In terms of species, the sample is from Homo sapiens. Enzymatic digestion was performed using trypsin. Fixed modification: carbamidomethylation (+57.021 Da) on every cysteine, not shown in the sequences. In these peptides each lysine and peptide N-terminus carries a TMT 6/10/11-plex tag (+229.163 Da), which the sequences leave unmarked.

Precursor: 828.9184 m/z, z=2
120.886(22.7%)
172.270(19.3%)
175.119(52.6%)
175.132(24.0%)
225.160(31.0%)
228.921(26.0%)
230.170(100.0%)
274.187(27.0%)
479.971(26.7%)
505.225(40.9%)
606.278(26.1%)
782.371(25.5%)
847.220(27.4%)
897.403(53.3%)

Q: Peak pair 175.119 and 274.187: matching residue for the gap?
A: Difference 99.068, in line with valine (V) (residue mass 99.068).

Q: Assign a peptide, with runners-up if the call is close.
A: CDTYQLIMEVR 99%

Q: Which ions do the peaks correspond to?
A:
y1 175.119
tag ion 230.170
y2 274.187
b2 505.225
b3 606.278
b5 897.403

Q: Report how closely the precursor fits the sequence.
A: Theoretical m/z 828.9180; mass error +0.5 ppm.

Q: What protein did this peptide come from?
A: Desmocollin-1 (DSC1, Q08554), residues 315 to 325.

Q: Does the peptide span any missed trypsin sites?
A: Missed sites: 0.

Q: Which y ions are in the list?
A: y1 and y2.